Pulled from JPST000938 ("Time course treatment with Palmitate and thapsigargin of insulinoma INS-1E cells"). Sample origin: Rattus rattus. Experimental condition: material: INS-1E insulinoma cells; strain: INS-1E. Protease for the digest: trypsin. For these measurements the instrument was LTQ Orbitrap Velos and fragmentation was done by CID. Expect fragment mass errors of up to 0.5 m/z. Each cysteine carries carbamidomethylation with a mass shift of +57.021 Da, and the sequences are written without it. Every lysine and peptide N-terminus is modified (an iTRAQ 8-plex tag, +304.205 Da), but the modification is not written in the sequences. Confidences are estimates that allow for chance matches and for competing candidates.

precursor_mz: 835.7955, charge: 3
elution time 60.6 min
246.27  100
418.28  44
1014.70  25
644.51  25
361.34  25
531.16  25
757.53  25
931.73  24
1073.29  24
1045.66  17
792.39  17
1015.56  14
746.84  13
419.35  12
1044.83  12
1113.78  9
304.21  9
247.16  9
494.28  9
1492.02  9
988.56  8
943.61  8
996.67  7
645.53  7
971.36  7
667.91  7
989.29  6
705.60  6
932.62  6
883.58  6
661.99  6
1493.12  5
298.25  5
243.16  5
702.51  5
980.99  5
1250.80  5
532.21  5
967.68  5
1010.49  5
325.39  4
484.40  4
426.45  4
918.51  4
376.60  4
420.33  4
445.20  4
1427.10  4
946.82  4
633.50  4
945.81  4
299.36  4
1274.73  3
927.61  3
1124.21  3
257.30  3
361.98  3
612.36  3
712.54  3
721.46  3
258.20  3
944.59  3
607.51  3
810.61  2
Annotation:
246.27 → y2
418.28 → y4
1014.70 → y10
644.51 → y6
361.34 → y3
757.53 → y7
931.73 → b16²⁺
1073.29 → b19²⁺
1015.56 → y10 isotope
746.84 → b12²⁺
419.35 → y4 isotope
1044.83 → b18²⁺
1113.78 → y11
1492.02 → b12
943.61 → y9
996.67 → y10-H2O
645.53 → y6 isotope
705.60 → b4
1493.12 → b12 isotope
1250.80 → b9
944.59 → y9 isotope
810.61 → y8-H2O
Peptide: VLSTSTDLEAAVADALLLGDAR (confidence 99%)
Molecular formula: C101[13C]7H185N28[15N]O38
Theoretical neutral mass: 2504.3641 Da
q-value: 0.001
Order not fixed by the main ion series: V1-T4, S5-E9, D14-A15, A21-R22